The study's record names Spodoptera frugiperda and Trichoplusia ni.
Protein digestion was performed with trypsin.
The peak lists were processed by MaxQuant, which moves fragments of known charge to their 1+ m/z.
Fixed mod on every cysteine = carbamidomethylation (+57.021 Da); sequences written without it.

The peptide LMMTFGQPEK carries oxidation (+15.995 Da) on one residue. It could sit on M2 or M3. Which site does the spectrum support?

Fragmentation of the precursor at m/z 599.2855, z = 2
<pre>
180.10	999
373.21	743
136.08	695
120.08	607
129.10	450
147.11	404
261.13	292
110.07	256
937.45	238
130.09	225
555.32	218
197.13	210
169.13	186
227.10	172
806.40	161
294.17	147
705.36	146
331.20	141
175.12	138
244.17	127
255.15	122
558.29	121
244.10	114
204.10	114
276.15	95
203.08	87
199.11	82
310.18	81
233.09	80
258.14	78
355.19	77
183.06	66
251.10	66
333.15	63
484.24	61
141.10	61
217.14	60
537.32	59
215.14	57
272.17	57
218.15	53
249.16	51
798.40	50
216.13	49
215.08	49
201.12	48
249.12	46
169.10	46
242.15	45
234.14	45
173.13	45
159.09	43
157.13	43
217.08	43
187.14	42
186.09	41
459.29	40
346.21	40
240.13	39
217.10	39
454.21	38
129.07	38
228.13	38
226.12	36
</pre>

M2, not M3, is consistent with b2+ at 261.13 and y8+ at 937.45. The peptide is LM(ox)MTFGQPEK; the site is M2.

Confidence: confident
Fragment assignments: 120.08 is immonium F; 129.10 is y1-H2O+; 130.09 is y1-NH3+; 147.11 is y1+; 197.13 is b2-CH4SO+; 258.14 is y2-H2O+; 261.13 is b2+; 276.15 is y2+; 333.15 is internal-FGQ; 355.19 is y3-H2O+; 373.21 is y3+; 484.24 is y4-NH3+; 558.29 is y5+; 705.36 is y6+; 806.40 is y7+; 937.45 is y8+